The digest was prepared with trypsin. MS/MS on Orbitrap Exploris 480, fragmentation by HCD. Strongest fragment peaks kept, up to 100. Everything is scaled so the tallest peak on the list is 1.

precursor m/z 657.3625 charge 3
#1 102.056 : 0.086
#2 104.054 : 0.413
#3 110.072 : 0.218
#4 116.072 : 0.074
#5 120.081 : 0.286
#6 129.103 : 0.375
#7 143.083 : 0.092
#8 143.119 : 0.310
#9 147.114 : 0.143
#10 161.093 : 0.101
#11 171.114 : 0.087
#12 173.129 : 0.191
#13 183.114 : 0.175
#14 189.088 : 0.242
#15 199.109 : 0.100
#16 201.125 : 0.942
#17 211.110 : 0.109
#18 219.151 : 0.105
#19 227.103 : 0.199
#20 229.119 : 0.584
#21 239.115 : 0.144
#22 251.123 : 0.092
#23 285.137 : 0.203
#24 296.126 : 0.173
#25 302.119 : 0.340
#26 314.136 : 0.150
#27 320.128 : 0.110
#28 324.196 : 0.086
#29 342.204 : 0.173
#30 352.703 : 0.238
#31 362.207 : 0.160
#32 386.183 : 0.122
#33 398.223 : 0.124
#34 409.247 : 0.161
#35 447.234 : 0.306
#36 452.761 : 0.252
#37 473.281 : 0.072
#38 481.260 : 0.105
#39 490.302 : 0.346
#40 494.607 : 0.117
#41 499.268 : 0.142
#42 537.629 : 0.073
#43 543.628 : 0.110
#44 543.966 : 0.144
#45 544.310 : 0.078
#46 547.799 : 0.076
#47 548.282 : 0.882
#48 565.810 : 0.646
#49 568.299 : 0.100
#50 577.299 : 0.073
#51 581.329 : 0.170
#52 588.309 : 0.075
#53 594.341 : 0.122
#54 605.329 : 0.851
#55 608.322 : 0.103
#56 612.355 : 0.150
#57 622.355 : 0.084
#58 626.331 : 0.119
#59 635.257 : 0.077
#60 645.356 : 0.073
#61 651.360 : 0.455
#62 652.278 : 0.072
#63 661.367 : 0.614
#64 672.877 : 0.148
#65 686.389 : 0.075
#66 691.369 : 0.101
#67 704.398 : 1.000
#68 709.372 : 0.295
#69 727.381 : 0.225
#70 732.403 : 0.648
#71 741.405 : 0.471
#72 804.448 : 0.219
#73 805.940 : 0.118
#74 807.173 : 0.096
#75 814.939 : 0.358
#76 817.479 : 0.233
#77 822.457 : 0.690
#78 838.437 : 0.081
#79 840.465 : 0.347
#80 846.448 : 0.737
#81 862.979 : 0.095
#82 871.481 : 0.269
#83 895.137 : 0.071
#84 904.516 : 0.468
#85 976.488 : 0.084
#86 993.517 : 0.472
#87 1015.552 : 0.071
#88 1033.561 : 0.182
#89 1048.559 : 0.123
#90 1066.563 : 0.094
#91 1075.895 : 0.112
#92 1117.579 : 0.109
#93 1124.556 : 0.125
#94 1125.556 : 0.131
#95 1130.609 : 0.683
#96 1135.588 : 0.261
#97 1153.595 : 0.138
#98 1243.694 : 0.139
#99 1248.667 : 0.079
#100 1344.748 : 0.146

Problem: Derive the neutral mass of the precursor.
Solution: The calculation (m/z − 1.00728) × 3 returns 1969.066 Da.

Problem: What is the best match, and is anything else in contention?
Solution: EVIFHTLPESLVDKNTK, 0.99

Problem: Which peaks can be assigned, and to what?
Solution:
- 102.056: a1
- 110.072: H immonium
- 116.072: y2-NH3++
- 120.081: F immonium
- 129.103: y1-H2O
- 147.114: y1
- 199.109: internal PE-CO
- 201.125: a2
- 211.110: b2-H2O
- 227.103: internal PE
- 229.119: b2
- 239.115: internal HT
- 285.137: internal FH
- 296.126: internal PES-H2O
- 314.136: internal PES
- 324.196: b3-H2O
- 342.204: b3
- 352.703: y6++
- 362.207: y3
- 386.183: internal FHT
- 398.223: internal IFH
- 409.247: y7++
- 452.761: y8++
- 490.302: y4
- 499.268: internal IFHT
- 543.628: y14+++
- 543.966: y14+++ isotope
- 565.810: y10++
- 568.299: b10-H2O++
- 577.299: b10++
- 605.329: y5
- 608.322: b5-H2O
- 622.355: y11++
- 626.331: b5
- 651.360: precursor-H2O+++
- 672.877: y12++
- 686.389: y6-H2O
- 704.398: y6
- 709.372: b6-H2O
- 727.381: b6
- 732.403: y13-H2O++
- 741.405: y13++
- 805.940: y14-H2O++
- 814.939: y14++
- 817.479: y7
- 822.457: b7-H2O
- 840.465: b7
- 871.481: y15++
- 904.516: y8
- 1015.552: y9-H2O
- 1033.561: y9
- 1048.559: b9-H2O
- 1066.563: b9
- 1130.609: y10
- 1135.588: b10-H2O
- 1153.595: b10
- 1243.694: y11
- 1248.667: b11-H2O
- 1344.748: y12
Probably mixed in: STMFNAITGGSAR (2+, m/z 656.82): b2 189.088, b3 320.128, y5 447.234, y6 548.282, b6 652.278, y7 661.367, y9 846.448, y10 993.517, y11 1124.556